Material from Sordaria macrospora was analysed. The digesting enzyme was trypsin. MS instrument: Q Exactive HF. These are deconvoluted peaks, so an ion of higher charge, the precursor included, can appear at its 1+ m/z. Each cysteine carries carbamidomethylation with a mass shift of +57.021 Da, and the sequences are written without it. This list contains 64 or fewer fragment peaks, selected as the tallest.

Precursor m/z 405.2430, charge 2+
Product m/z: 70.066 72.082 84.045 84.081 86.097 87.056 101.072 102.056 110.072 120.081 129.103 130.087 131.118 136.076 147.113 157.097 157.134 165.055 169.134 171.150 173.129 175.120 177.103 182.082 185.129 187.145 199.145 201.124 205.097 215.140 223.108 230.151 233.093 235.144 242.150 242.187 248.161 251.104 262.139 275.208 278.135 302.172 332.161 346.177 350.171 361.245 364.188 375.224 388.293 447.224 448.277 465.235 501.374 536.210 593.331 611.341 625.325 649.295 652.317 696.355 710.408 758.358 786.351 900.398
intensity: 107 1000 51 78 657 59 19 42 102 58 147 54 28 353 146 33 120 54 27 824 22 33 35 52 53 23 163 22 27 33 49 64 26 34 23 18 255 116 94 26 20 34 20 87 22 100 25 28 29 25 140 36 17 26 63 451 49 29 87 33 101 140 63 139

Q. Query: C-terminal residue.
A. K (lysine).

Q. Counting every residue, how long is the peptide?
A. The peptide has 7 residues.

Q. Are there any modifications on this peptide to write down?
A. Modifications to report: none.

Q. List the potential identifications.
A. VVYSLTK (0.99)

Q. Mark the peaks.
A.
y1: 147.113
y2: 248.161
y3: 361.245
y4: 448.277
y5: 611.341
y6: 710.408
b2: 199.145
y1-18: 129.103
y1-17: 130.087
y2-18: 230.151
y5-18: 593.331
a2: 171.150
internal SL-28: 173.129
internal LT-28: 187.145
internal SL: 201.124
internal LT: 215.140
internal YS-28: 223.108
internal YS-18: 233.093
internal YS: 251.104
internal SLT: 302.172
internal VYS-18: 332.161
internal YSL-18: 346.177
internal VYS: 350.171
internal YSL: 364.188
internal YSLT: 465.235
imm(V): 72.082
imm(K-17): 84.081
imm(L/I): 86.097
imm(Y): 136.076

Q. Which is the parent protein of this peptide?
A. 40S ribosomal protein S18 (SMACR_01909, A0A8S8ZZK7), residues 28 to 34.